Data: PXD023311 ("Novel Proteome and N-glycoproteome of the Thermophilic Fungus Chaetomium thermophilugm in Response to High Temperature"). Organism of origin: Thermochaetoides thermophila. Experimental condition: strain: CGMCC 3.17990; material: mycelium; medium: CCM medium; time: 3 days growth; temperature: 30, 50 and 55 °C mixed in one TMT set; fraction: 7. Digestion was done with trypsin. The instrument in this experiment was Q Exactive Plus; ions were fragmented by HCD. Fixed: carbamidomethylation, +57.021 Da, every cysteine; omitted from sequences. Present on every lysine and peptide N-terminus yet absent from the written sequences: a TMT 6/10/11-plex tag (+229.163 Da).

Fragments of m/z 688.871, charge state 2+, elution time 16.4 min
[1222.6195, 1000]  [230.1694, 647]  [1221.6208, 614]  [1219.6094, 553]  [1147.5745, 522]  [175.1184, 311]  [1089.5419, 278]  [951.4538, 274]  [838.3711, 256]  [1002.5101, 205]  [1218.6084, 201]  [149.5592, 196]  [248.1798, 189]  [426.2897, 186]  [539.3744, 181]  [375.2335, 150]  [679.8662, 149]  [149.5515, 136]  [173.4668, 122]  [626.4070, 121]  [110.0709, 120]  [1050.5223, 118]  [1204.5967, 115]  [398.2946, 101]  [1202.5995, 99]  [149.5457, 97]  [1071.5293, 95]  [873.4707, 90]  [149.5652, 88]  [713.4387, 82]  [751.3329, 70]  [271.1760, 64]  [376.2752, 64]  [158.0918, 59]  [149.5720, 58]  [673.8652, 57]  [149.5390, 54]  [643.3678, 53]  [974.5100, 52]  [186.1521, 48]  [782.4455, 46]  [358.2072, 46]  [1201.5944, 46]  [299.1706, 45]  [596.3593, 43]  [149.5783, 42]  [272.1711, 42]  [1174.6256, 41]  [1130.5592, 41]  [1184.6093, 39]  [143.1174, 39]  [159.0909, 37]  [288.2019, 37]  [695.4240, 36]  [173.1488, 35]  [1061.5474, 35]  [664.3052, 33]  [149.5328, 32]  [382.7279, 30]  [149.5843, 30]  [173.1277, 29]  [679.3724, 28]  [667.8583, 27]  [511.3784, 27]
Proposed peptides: {"PVLSSCESIR": 0.99}
Elemental formula: C55[13C]4H102N15[15N]O19S
Intensity explained: 43%
Cleavages seen: 9 of 9
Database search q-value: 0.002
Protein: N-acetyltransferase-like protein (CTHT_0036120, G0S7A1)
Location: 110-119
Stretches of unproven order: none
Interpreted peaks: y1-NH3 = 158.0918; y1 = 175.1184; intact tag = 230.1694; y2-NH3 = 271.1760; y2 = 288.2019; y3-NH3 = 358.2072; y3 = 375.2335; a2 = 398.2946; b2 = 426.2897; a3 = 511.3784; b3 = 539.3744; b4 = 626.4070; y5 = 664.3052; parent-H2O(2+) = 679.8662; b5-H2O = 695.4240; b5 = 713.4387; y6 = 751.3329; y7 = 838.3711; b6 = 873.4707; y8 = 951.4538; a7 = 974.5100; b7 = 1002.5101; y9 = 1050.5223; a8 = 1061.5474; b8-H2O = 1071.5293; b8 = 1089.5419; b9-H2O = 1184.6093